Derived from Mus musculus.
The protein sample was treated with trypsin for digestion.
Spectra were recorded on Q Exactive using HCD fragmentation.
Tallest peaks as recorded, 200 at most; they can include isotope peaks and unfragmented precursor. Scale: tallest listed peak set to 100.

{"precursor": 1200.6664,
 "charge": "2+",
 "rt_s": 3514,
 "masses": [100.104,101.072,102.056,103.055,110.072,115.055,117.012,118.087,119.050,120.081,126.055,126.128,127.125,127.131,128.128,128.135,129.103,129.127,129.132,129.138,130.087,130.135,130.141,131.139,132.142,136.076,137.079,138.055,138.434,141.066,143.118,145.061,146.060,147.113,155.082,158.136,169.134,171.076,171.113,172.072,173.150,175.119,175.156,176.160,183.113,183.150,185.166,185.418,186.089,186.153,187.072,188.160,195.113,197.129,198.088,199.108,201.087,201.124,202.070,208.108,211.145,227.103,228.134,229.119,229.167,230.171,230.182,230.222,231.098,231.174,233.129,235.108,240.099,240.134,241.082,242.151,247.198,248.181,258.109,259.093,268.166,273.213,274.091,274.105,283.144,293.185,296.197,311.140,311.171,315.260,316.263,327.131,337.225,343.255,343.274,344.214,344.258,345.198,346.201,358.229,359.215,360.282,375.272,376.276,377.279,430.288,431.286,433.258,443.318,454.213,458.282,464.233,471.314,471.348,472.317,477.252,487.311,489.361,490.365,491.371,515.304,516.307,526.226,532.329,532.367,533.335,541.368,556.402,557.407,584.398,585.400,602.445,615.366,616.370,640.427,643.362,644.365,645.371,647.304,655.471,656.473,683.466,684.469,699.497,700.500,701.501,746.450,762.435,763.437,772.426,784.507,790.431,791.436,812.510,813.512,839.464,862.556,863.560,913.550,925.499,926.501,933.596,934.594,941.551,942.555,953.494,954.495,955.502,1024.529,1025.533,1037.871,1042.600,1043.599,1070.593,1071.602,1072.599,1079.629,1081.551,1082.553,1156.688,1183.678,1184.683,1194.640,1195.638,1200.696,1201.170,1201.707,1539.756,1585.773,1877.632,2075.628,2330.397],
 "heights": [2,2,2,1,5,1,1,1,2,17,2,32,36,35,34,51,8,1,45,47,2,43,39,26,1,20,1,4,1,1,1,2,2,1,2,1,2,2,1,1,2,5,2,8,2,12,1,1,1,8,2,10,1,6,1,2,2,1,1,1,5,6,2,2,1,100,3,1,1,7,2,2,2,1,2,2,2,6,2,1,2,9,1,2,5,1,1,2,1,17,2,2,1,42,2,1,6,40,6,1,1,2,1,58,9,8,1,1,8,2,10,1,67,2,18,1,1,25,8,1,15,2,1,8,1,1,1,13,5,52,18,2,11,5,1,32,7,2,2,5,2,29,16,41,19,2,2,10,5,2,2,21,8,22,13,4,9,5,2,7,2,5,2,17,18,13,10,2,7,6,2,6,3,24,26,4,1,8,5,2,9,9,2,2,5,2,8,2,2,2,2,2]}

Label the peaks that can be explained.
101.072 -> imm. Q, 102.056 -> imm. E, 120.081 -> imm. F, 126.128 -> tag reporter, 127.125 -> tag reporter, 127.131 -> tag reporter, 128.128 -> tag reporter, 128.135 -> tag reporter, 129.127 -> tag reporter, 129.132 -> tag reporter, 129.138 -> tag reporter, 130.135 -> tag reporter, 130.141 -> tag reporter, 131.139 -> tag reporter, 132.142 -> tag reporter M+1, 136.076 -> imm. Y, 137.079 -> imm. Y M+1, 230.171 -> whole tag, 240.099 -> int(GEA-H2O), 242.151 -> int(AGL), 258.109 -> int(GEA), 274.105 -> int(SGE), 345.198 -> b1, 346.201 -> b1 M+1, 376.276 -> y1, 377.279 -> y1 M+1, 430.288 -> a2, 458.282 -> b2, 471.348 -> y2-H2O, 487.311 -> a3, 489.361 -> y2, 490.365 -> y2 M+1, 491.371 -> y2 M+2, 515.304 -> b3, 516.307 -> b3 M+1, 602.445 -> y3, 615.366 -> a4, 616.370 -> a4 M+1, 643.362 -> b4, 644.365 -> b4 M+1, 645.371 -> b4 M+2, 699.497 -> y4, 700.500 -> y4 M+1, 701.501 -> y4 M+2, 762.435 -> a5, 763.437 -> a5 M+1, 772.426 -> b5-H2O, 790.431 -> b5, 791.436 -> b5 M+1, 862.556 -> y5, 863.560 -> y5 M+1, 925.499 -> a6, 926.501 -> a6 M+1, 933.596 -> y6, 934.594 -> y6 M+1, 953.494 -> b6, 954.495 -> b6 M+1, 955.502 -> b6 M+2, 1024.529 -> b7, 1025.533 -> b7 M+1, 1081.551 -> b8, 1082.553 -> b8 M+1, 1194.640 -> b9, 1195.638 -> b9 M+1

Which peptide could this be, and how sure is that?
[TMT6plex]-DLGQFYAGLSGEAYPIIK[TMT6plex]
Reliability: confident
Other contenders: none in contention

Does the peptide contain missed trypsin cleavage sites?
No missed cleavages.

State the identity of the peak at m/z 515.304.
The peak at m/z 515.304 is the ion b3, which here means the first 3 residues (DLG), charge 1+.

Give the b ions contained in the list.
b1, b2, b3, b4, b5, b6, b7, b8 and b9.

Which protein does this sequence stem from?
EPM2A-interacting protein 1 (Epm2aip1, Q8VEH5), residues 525 to 542.